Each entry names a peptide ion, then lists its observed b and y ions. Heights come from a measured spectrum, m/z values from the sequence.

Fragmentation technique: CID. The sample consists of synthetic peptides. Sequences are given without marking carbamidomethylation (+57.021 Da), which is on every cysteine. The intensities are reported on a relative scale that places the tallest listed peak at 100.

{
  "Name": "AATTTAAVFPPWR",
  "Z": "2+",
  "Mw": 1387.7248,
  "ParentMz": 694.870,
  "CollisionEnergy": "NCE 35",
  "mz": [244.13, 345.18, 361.20, 401.22, 446.22, 458.25, 472.26, 517.26, 555.30, 573.31, 588.30, 623.83, 659.35, 687.37, 702.37, 801.44, 834.44, 872.48, 931.49, 943.51, 1028.54, 1044.56, 1145.61, 1214.62, 1246.66],
  "rel_int": [1, 1, 1, 1, 1, 2, 1, 4, 100, 1, 4, 2, 2, 5, 38, 12, 46, 14, 2, 7, 1, 2, 1, 2, 1],
  "annotation": ["b3", "b4", "y2", "y6^2", "b5", "y3", "y8^2", "b6", "y4", "y10^2", "b7", "y11^2", "y12^2", "b8", "y5", "y6", "b9", "y7", "b10", "y8", "b11", "y9", "y10", "b12", "y11"]
}

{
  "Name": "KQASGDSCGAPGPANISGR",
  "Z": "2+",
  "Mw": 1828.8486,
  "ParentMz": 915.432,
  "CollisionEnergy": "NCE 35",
  "mz": [257.16, 319.17, 328.20, 415.23, 432.26, 434.74, 446.18, 470.25, 472.25, 530.23, 546.30, 587.28, 607.27, 617.34, 622.30, 674.31, 708.32, 714.39, 751.84, 756.35, 771.41, 787.35, 828.38, 834.34, 851.38, 868.46, 891.36, 939.50, 962.40, 996.52, 1059.45, 1116.47, 1156.55, 1213.53, 1243.58, 1284.56, 1358.61, 1398.61, 1415.63, 1502.67, 1511.69, 1573.70, 1598.72, 1655.74, 1701.76],
  "rel_int": [1, 3, 1, 1, 2, 1, 1, 1, 1, 1, 4, 15, 1, 2, 1, 2, 1, 7, 1, 1, 5, 1, 1, 7, 12, 100, 3, 6, 34, 11, 1, 3, 6, 1, 33, 2, 2, 2, 5, 6, 3, 9, 1, 1, 1],
  "annotation": ["b2", "y3", "b3", "b4", "y4", "y9^2", "b9^2", "y10^2", "b5", "b11^2", "y5", "b6", "b13^2", "y6", "y13^2", "b7", "y15^2", "y7", "y16^2", "b16^2", "y8", "y17^2", "b18^2", "b8", "y18^2", "y9", "b9", "y10", "b10", "y11", "b11", "b12", "y12", "b13", "y13", "b14", "y14", "b15", "y15", "y16", "b16", "y17", "b17", "b18", "y18"]
}

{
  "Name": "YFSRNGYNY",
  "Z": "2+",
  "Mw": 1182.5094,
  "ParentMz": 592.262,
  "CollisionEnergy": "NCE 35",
  "mz": [182.08, 296.12, 311.14, 363.17, 398.17, 437.20, 444.70, 459.19, 501.73, 510.73, 516.21, 554.27, 630.25, 668.32, 725.34, 786.35, 873.38, 888.40, 1002.44, 1020.45],
  "rel_int": [12, 26, 26, 3, 4, 3, 4, 6, 91, 23, 4, 15, 7, 8, 13, 9, 100, 69, 27, 6],
  "annotation": ["y1", "y2", "b2", "b6^2", "b3", "y7^2", "b7^2", "y3", "b8^2", "y8^2", "y4", "b4", "y5", "b5", "b6", "y6", "y7", "b7", "b8", "y8"]
}

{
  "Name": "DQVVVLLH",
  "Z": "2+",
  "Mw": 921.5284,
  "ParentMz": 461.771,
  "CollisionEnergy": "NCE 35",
  "mz": [156.08, 241.16, 244.09, 269.16, 340.23, 343.16, 382.24, 404.26, 442.23, 481.31, 541.30, 580.38, 654.38, 679.45, 767.47],
  "rel_int": [3, 1, 75, 6, 1, 50, 17, 1, 26, 42, 9, 99, 5, 100, 3],
  "annotation": ["y1", "y4^2", "b2", "y2", "y6^2", "b3", "y3", "y7^2", "b4", "y4", "b5", "y5", "b6", "y6", "b7"]
}

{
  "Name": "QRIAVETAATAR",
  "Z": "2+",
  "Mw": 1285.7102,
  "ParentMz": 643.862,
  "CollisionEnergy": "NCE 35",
  "mz": [246.16, 285.17, 347.20, 349.20, 360.19, 398.25, 399.73, 418.24, 435.25, 469.29, 470.76, 489.28, 521.29, 556.81, 568.36, 579.83, 590.33, 697.40, 719.37, 798.45, 818.44, 869.48, 889.47, 940.52, 1002.56, 1041.57, 1112.61, 1158.66],
  "rel_int": [1, 20, 7, 1, 1, 7, 3, 9, 17, 9, 5, 13, 5, 6, 17, 24, 84, 50, 44, 6, 39, 13, 64, 30, 100, 14, 38, 52],
  "annotation": ["y2", "b2", "y3", "b6^2", "y7^2", "b3", "b7^2", "y4", "b8^2", "b4", "b9^2", "y5", "b10^2", "b11^2", "b5", "y11^2", "y6", "b6", "y7", "b7", "y8", "b8", "y9", "b9", "y10", "b10", "b11", "y11"]
}

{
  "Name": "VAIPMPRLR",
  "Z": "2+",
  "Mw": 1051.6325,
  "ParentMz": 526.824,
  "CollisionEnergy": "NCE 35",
  "mz": [171.11, 175.12, 271.18, 284.20, 288.20, 336.70, 381.25, 383.23, 385.23, 441.77, 444.30, 477.29, 512.29, 541.36, 609.34, 672.40, 765.44, 769.45, 878.53, 882.53, 953.57],
  "rel_int": [5, 6, 3, 3, 3, 1, 1, 1, 100, 29, 1, 6, 7, 11, 1, 3, 3, 59, 7, 1, 1],
  "annotation": ["b2", "y1", "y4^2", "b3", "y2", "y5^2", "b4", "b7^2", "y6^2", "y7^2", "y3", "y8^2", "b5", "y4", "b6", "y5", "b7", "y6", "b8", "y7", "y8"]
}

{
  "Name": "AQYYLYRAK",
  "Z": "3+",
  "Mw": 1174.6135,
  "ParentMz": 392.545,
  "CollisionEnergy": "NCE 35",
  "mz": [147.11, 187.63, 200.10, 218.15, 269.16, 325.70, 363.17, 374.25, 407.23, 479.74, 488.77, 515.26, 526.23, 537.31, 552.80, 639.31, 650.40, 813.46, 976.53],
  "rel_int": [1, 1, 9, 1, 1, 1, 2, 1, 5, 1, 100, 1, 1, 1, 7, 1, 1, 1, 1],
  "annotation": ["y1", "y3^2", "b2", "y2", "y4^2", "y5^2", "b3", "y3", "y6^2", "b7^2", "y7^2", "b8^2", "b4", "y4", "y8^2", "b5", "y5", "y6", "y7"]
}

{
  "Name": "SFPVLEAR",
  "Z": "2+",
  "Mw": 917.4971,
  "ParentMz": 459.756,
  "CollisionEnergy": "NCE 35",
  "mz": [175.12, 235.11, 246.16, 294.18, 332.16, 342.71, 375.20, 416.24, 431.23, 488.28, 544.31, 587.35, 673.36, 684.40, 744.39, 831.47],
  "rel_int": [2, 11, 2, 1, 1, 100, 3, 1, 11, 2, 1, 2, 2, 34, 1, 1],
  "annotation": ["y1", "b2", "y2", "y5^2", "b3", "y6^2", "y3", "y7^2", "b4", "y4", "b5", "y5", "b6", "y6", "b7", "y7"]
}